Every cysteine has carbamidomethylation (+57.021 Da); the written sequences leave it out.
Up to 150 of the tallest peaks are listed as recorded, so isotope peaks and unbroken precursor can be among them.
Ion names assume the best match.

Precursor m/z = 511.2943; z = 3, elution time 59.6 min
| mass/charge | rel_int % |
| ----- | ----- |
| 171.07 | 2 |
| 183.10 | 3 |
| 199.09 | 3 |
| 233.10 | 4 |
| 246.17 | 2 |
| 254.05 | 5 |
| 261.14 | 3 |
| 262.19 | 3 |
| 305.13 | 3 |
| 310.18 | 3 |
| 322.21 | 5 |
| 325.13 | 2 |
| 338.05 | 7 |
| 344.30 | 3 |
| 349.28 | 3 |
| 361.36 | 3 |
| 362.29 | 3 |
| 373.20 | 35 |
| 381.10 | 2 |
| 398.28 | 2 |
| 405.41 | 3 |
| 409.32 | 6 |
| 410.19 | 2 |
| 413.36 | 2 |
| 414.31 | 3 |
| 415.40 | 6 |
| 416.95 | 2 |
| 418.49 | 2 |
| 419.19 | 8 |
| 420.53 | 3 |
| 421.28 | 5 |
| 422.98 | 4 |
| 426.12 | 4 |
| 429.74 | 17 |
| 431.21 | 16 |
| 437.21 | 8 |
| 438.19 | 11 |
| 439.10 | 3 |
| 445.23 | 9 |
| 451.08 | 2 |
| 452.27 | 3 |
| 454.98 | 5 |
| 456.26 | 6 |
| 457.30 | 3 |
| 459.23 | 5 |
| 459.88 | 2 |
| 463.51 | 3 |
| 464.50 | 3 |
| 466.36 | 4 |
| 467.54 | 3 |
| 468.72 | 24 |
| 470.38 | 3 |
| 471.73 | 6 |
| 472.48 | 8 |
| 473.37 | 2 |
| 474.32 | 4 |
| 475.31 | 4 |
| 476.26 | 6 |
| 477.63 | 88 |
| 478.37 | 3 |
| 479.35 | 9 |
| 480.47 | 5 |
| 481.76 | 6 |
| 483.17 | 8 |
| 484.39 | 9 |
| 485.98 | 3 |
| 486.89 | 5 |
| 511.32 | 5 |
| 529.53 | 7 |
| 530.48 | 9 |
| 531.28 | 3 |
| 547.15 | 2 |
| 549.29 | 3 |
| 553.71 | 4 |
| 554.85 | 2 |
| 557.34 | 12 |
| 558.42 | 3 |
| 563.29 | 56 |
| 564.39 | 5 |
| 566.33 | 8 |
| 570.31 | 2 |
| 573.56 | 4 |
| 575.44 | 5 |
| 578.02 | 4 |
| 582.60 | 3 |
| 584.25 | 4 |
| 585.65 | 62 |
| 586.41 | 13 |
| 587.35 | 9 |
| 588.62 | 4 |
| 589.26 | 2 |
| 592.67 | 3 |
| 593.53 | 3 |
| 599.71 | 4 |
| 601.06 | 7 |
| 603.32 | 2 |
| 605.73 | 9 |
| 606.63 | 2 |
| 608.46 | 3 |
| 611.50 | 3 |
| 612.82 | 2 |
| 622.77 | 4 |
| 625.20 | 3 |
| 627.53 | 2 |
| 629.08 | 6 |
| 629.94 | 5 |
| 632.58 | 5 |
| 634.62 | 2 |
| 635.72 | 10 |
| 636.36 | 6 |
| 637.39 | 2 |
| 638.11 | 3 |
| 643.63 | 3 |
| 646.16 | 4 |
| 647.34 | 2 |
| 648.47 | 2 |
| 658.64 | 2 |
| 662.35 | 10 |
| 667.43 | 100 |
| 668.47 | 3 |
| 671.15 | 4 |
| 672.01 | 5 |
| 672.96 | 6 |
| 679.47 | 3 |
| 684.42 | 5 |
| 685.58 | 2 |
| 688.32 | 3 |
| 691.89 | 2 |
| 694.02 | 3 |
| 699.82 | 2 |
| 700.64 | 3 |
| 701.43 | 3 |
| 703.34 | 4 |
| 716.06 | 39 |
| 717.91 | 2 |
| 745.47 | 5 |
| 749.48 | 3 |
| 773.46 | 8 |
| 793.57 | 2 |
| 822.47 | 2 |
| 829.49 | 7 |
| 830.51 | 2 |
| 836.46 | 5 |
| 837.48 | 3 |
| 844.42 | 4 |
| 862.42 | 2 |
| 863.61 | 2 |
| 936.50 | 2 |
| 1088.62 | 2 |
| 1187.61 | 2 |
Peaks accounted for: 246.17 -> y2+ +VK, 829.49 -> y7+, 479.35 -> y8++ +K, 585.65 -> y11++ +GGV, 667.43 -> y12++ +Y, 445.23 -> y12+++, 716.06 -> y13++ +P, 477.63 -> y13+++, 199.09 -> b2+ +TP, 419.19 -> b4+ +YG, 476.26 -> b5+ +G, 703.34 -> b7+ +VK, 557.34 -> y10++ or b6-H2O+, 830.51 -> y7+ isotope
Proposed peptide: TPYGGVKLEDLIVK (99%)
Formula: C71H118N16O21
Bond coverage: 8 of 13
Specificity: one end was not made by the enzyme
Order not shown by the fragments: L8-I12, V13-K14

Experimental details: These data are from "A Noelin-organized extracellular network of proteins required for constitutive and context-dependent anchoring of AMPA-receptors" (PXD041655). The study covers Mus musculus and Rattus norvegicus. Sample conditions: method: Orbitrap Elite, nanoLC-MS/MS, CID top-10, positive; genotype: wild type; treatment: affinity purification with anti-GluA1-4 antibody mix. Enzyme: trypsin. Spectra were acquired by CID fragmentation. Low-resolution MS/MS; allow 0.5 m/z on fragment masses.